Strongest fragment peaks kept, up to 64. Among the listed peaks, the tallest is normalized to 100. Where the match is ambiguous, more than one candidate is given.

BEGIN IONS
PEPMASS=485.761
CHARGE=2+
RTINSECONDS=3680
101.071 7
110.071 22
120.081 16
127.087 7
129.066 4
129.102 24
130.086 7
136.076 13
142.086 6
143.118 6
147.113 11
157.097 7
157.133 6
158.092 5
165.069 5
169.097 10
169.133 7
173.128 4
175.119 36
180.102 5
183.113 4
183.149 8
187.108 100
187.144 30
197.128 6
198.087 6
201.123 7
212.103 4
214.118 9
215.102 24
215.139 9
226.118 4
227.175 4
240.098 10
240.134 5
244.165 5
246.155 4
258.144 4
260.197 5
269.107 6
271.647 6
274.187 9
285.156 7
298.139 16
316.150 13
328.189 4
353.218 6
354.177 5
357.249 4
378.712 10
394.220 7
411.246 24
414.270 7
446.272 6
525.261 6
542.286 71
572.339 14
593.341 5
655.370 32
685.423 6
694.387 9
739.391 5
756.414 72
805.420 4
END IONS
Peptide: DVTIMHVR [confident]
PTMs: none; Intensity explained: 65%; Backbone bonds with an ion: 6 of 7; Neutral mass: 969.507 Da; Order not shown by the fragments: D1-V2
Identified fragments:
- imm H, 110.07
- y1-NH3, 158.09
- int. VT-CO, 173.13
- y1, 175.12
- int. VT-H2O, 183.11
- a2, 187.11
- int. TI-CO, 187.14
- int. TI-H2O, 197.13
- int. VT, 201.12
- b2, 215.10
- int. TI, 215.14
- int. MH, 269.11
- y4 2+, 271.65
- y2, 274.19
- b3-H2O, 298.14
- b3, 316.15
- y5 2+, 328.19
- y6 2+, 378.71
- y3-NH3, 394.22
- y3, 411.25
- y4-NH3, 525.26
- y4, 542.29
- y5, 655.37
- y6-NH3, 739.39
- y6, 756.41

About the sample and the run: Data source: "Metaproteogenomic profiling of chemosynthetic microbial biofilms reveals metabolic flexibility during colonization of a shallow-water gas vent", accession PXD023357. Conditions of this sample: organism: microbial mat metagenome (Epsilon- and Gammaproteobacteria); material: filamentous microbial biofilm; setting: shallow-water marine gas vent, about 3 m depth; extract: total protein, Laemmli buffer and urea, in-gel trypsin digest; method: label-free nanoLC-MS/MS, C18, Q Exactive HF, data-dependent acquisition. Digest: trypsin.